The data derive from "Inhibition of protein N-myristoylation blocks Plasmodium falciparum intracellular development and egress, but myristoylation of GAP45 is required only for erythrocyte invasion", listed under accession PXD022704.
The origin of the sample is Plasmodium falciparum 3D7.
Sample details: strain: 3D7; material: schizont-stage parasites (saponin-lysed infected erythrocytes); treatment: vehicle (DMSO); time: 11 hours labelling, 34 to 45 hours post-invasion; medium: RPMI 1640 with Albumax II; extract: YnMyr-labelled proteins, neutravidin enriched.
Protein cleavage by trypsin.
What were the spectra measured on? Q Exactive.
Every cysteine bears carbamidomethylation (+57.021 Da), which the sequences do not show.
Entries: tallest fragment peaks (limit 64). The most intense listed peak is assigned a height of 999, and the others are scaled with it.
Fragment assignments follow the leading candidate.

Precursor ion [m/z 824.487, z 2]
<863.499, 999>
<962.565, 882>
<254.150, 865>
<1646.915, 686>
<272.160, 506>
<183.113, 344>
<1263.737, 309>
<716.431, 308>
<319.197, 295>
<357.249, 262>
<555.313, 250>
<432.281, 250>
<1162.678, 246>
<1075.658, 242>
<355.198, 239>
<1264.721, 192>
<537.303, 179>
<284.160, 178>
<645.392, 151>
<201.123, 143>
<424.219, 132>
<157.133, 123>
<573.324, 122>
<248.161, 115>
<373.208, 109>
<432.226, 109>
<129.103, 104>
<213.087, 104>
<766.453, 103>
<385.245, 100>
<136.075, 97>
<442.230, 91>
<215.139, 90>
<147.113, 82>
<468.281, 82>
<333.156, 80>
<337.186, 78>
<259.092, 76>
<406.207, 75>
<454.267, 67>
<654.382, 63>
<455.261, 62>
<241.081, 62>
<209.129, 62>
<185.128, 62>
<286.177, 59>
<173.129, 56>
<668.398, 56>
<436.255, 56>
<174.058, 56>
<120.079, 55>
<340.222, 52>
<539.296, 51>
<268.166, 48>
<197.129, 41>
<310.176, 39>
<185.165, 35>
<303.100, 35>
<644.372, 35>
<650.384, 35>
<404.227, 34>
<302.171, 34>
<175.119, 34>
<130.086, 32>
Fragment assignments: immonium F = 120.079, y1-H2O = 129.103, y1-NH3 = 130.086, y1 = 147.113, int AI-CO = 157.133, a2 = 173.129, b2-H2O = 183.113, int AI = 185.128, int IT-H2O = 197.129, b2 = 201.123, int IT = 215.139, y2 = 248.161, b3-H2O = 254.150, int AIT-H2O = 268.166, b3 = 272.160, int AIT = 286.177, y3-NH3 = 302.171, y3 = 319.197, int FAN = 333.156, a4 = 357.249, int SAIT = 373.208, b4 = 385.245, int VFAN = 432.226, y4 = 432.281, b5-H2O = 468.281, b6-H2O = 555.313, b6 = 573.324, y6 = 645.392, b7-H2O = 668.398, y7 = 716.431, y8 = 863.499, y9 = 962.565, y10 = 1075.658, y11 = 1162.678, y12 = 1263.737
Best hit: LSAITSLVFANVIATK [very strong]
Theoretical neutral mass: 1646.9607 Da
Explained intensity: 72%
Bonds covered: 13 of 15
Protein match: H(+)-exporting diphosphatase (PF3D7_1456800, Q8IKR1)
Protein positions: 691-706
Protein's organism: Plasmodium falciparum
Neutral mass: 1646.959 Da
Residues whose order the peaks leave open: L1-S2, N11-V12